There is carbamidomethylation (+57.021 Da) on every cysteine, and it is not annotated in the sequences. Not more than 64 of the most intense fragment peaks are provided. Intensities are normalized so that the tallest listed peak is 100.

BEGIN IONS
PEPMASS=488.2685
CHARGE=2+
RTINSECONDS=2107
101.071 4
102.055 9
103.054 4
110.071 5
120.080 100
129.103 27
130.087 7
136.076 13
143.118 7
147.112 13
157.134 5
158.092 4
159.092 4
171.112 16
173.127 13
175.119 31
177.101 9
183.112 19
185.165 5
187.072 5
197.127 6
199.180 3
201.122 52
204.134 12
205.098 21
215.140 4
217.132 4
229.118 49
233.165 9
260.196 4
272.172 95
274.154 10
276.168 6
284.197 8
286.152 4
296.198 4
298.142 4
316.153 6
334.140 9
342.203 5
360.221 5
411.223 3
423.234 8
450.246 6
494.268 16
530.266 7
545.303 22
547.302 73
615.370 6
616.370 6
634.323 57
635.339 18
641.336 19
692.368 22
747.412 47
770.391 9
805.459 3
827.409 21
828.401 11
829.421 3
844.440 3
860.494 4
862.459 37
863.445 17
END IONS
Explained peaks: 120.080 (imm(F)); 547.302 (y4+); 201.122 (a2+); 229.118 (b2+); 747.412 (y6+); 175.119 (y1+); 274.154 (y4++); 530.266 (y4-NH3+); 450.246 (y3+); 316.153 (DLS internal); 342.203 (b3+); 286.152 (y2-NH3+); 158.092 (y1-NH3+); 298.142 (DLS-H2O internal); 101.071 (imm(Q)); 411.223 (b4-H2O+); 844.440 (y7-H2O+)
Rank 1: LDLSPFQR 99%
Chemical formula: C44H70N12O13 | Theoretical neutral mass: 974.5185 Da | Precursor error: +4.0 ppm | Share of listed intensity explained: 39% | Bonds covered: 5 of 7 | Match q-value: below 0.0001 | Observed mass: 974.522 Da

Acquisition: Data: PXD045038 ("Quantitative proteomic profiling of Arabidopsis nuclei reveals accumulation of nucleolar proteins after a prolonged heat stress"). This sample is of Arabidopsis thaliana origin. The study asks how heat stress changes the nuclear proteome of Arabidopsis seedlings. Nuclei were isolated from 15-day-old Col-0 seedlings at 22 °C, after 37 °C for 4 h or 24 h, and after 24 h recovery at 22 °C, with three biological replicates each, and analysed by label-free quantification. Sample conditions: strain: Col-0; material: seedling nuclei; time: 15-day-old seedlings; medium: MS medium with 1% sucrose; extract: nuclear protein extract. The protease here was trypsin. Instrument of acquisition: Q Exactive Plus.